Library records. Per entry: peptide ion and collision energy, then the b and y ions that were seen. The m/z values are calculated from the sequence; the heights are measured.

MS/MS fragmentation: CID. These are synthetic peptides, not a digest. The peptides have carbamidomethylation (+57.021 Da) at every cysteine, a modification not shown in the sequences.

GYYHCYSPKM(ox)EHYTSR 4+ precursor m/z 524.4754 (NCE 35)
175.119  1 = y1, 221.092  4 = b2, 262.151  2 = y2, 263.635  2 = y4²⁺, 332.164  2 = y5²⁺, 363.199  13 = y3, 384.155  2 = b3, 386.168  1 = b9³⁺, 388.854  4 = y9³⁺, 396.685  2 = y6²⁺
417.864  2 = y10³⁺, 435.179  1 = b10³⁺, 466.174  5 = b7²⁺, 470.203  46 = y7²⁺, 472.219  4 = y11³⁺, 514.700  39 = b8²⁺, 534.251  2 = y8²⁺, 571.249  60 = y13³⁺, 578.748  3 = b9²⁺, 582.777  17 = y9²⁺
611.917  2 = b14³⁺, 626.293  100 = y10²⁺, 640.927  1 = b15³⁺, 663.321  3 = y5, 679.958  7 = y15³⁺, 681.245  1 = b5, 707.825  5 = y11²⁺, 716.787  3 = b11²⁺, 785.316  10 = b12²⁺, 787.840  18 = y12²⁺
931.340  2 = b7

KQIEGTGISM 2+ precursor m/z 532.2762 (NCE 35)
150.058  2 = y1, 237.090  58 = y2, 257.161  1 = b2, 329.182  3 = b6²⁺, 350.174  3 = y3, 370.245  14 = b3, 407.196  7 = y4, 414.235  4 = b8²⁺, 457.751  35 = b9²⁺, 499.287  19 = b4
508.244  3 = y5, 556.309  3 = b5, 565.265  14 = y6, 657.357  16 = b6, 694.308  16 = y7, 714.378  8 = b7, 807.392  5 = y8, 827.462  100 = b8, 914.494  32 = b9

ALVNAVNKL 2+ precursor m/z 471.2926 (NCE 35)
185.128  38 = b2, 260.197  14 = y2, 284.197  24 = b3, 374.240  28 = y3, 379.232  40 = y7²⁺, 398.240  15 = b4, 405.745  100 = b8²⁺, 435.774  4 = y8²⁺, 544.345  18 = y5, 568.345  26 = b6
658.388  83 = y6, 682.388  15 = b7, 757.457  72 = y7, 810.483  54 = b8

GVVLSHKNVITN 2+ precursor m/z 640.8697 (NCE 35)
234.108  32 = y2, 256.166  21 = b3, 347.193  9 = y3, 369.250  7 = b4, 413.233  3 = y7²⁺, 418.243  3 = b8²⁺, 446.261  10 = y4, 456.282  14 = b5, 467.777  22 = b9²⁺, 513.291  20 = y9²⁺
524.319  58 = b10²⁺, 562.825  29 = y10²⁺, 574.843  87 = b11²⁺, 593.341  10 = b6, 612.359  9 = y11²⁺, 688.399  19 = y6, 721.436  10 = b7, 825.458  29 = y7, 835.478  6 = b8, 912.490  46 = y8
934.547  53 = b9, 1025.574  14 = y9, 1047.631  100 = b10, 1124.642  2 = y10, 1148.679  3 = b11

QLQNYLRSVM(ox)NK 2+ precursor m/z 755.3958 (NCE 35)
261.156  20 = y2, 370.208  20 = b3, 408.191  20 = y3, 432.242  30 = y7²⁺, 484.251  60 = b4, 570.795  20 = y9²⁺, 594.292  40 = y5, 625.322  30 = b10²⁺, 634.824  60 = y10²⁺, 647.315  10 = b5
682.343  30 = b11²⁺, 691.366  100 = y11²⁺, 863.477  30 = y7, 916.500  40 = b7, 1003.532  30 = b8, 1026.540  20 = y8, 1102.600  80 = b9, 1140.583  40 = y9, 1249.636  40 = b10, 1268.642  30 = y10
1381.726  10 = y11

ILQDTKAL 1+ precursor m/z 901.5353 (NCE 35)
331.234  2 = y3, 355.234  5 = b3, 432.282  7 = y4, 470.261  7 = b4, 547.309  5 = y5, 571.309  35 = b5, 675.367  6 = y6, 699.404  29 = b6, 770.441  100 = b7, 788.451  6 = y7

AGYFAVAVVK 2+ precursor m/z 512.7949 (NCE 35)
147.113  1 = y1, 246.181  16 = y2, 292.129  31 = b3, 345.250  19 = y3, 367.234  2 = y7²⁺, 416.287  31 = y4, 439.198  33 = b4, 448.766  75 = y8²⁺, 477.276  11 = y9²⁺, 586.392  100 = y6
609.303  24 = b6, 680.340  19 = b7, 733.461  99 = y7, 779.409  20 = b8, 878.477  21 = b9, 896.524  11 = y8, 953.545  5 = y9

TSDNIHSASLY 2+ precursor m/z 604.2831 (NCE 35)
182.081  32 = y1, 189.087  5 = b2, 295.165  47 = y2, 304.114  5 = b3, 382.197  13 = y3, 395.708  3 = y7²⁺, 413.688  3 = b8²⁺, 418.157  5 = b4, 453.234  5 = y4, 457.204  5 = b9²⁺
510.243  18 = y9²⁺, 513.746  83 = b10²⁺, 531.241  22 = b5, 540.266  15 = y5, 553.759  13 = y10²⁺, 668.300  28 = b6, 677.325  48 = y6, 755.332  7 = b7, 790.409  12 = y7, 826.369  48 = b8
904.452  13 = y8, 913.401  88 = b9, 1019.479  40 = y9, 1026.485  100 = b10, 1106.511  3 = y10

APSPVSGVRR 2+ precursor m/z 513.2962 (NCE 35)
169.097  10 = b2, 175.119  26 = y1, 256.129  10 = b3, 287.675  2 = y5²⁺, 331.220  3 = y2, 337.209  2 = y6²⁺, 353.182  4 = b4, 385.735  100 = y7²⁺, 426.240  2 = b9²⁺, 429.251  45 = y8²⁺
430.288  13 = y3, 452.250  5 = b5, 477.778  52 = y9²⁺, 487.310  10 = y4, 539.282  2 = b6, 574.342  13 = y5, 596.304  8 = b7, 673.410  3 = y6, 695.372  2 = b8, 770.463  16 = y7
851.473  32 = b9, 857.495  9 = y8

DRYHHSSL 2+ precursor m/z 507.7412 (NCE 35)
219.134  4 = y2, 272.135  4 = b2, 306.166  5 = y3, 355.162  40 = b5²⁺, 398.678  100 = b6²⁺, 435.199  7 = b3, 442.194  90 = b7²⁺, 443.225  55 = y4, 450.228  59 = y7²⁺, 572.258  61 = b4
580.284  2 = y5, 709.316  32 = b5, 743.347  4 = y6, 796.349  4 = b6, 883.381  4 = b7

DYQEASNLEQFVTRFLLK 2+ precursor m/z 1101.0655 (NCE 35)
373.281  5 = y3, 407.156  3 = b3, 520.349  12 = y4, 536.199  10 = b4, 607.236  2 = b5, 676.450  13 = y5, 694.268  4 = b6, 697.414  8 = y11²⁺, 754.435  2 = y12²⁺, 777.498  28 = y6
797.951  13 = y13²⁺, 808.311  3 = b7, 833.470  25 = y14²⁺, 841.394  8 = b14²⁺, 876.567  32 = y7, 897.991  14 = y15²⁺, 914.929  4 = b15²⁺, 921.395  20 = b8, 962.020  8 = y16²⁺, 971.471  7 = b16²⁺
1023.635  21 = y8, 1028.013  7 = b17²⁺, 1043.552  100 = y17²⁺, 1050.438  5 = b9, 1151.693  44 = y9, 1280.736  47 = y10, 1325.564  7 = b11, 1393.820  22 = y11, 1424.633  18 = b12, 1507.863  13 = y12
1525.681  2 = b13, 1594.895  18 = y13, 1665.932  11 = y14, 1681.782  10 = b14, 1794.975  14 = y15, 1828.850  5 = b15, 1941.934  10 = b16